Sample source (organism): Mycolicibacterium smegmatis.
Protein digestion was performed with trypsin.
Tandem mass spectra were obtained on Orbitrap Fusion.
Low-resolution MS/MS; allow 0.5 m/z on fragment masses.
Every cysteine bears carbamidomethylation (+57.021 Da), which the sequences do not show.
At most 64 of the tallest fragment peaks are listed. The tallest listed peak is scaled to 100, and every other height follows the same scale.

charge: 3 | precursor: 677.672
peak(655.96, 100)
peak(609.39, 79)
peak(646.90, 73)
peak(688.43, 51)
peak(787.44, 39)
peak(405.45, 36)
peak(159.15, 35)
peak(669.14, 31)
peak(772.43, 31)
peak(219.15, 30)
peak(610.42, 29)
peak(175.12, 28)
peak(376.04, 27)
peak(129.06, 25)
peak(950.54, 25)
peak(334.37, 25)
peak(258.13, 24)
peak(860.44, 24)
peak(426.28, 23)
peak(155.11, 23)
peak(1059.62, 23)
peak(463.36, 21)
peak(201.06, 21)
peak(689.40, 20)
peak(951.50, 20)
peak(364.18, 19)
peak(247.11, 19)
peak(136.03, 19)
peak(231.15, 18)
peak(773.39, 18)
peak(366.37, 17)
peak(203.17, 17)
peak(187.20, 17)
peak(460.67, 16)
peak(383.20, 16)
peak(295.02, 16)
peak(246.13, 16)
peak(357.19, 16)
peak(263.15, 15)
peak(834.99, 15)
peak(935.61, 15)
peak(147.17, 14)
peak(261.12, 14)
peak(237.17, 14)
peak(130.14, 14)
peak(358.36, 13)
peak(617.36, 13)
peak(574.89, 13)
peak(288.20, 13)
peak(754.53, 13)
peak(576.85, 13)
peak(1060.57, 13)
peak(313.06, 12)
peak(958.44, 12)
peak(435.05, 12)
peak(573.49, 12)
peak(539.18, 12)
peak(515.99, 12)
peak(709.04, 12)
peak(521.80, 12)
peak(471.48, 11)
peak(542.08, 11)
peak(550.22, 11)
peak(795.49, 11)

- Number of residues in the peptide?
  16 amino acid residues.

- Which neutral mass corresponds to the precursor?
  2029.994 Da = 3 × (m/z − 1.00728).

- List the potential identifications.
  M[Oxidation]VELNQQITWYPEHVK
Estimated probability: 99%
Alternatives: n/a

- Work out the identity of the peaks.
  y1-H2O 129.06 | immonium Y 136.03 | y1 147.17 | immonium W 159.15 | a2 219.15 | y2 246.13 | b2 247.11 | b3 376.04 | y3 383.20 | y5 609.39 | y5 isotope 610.42 | y6 772.43 | y6 isotope 773.39 | y7 958.44 | y8 1059.62 | y8 isotope 1060.57

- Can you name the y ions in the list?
  y1, y2, y3, y5, y6, y7 and y8.

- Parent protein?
  Isoleucine--tRNA ligase (ileS, A0QX46), residues 433 to 448.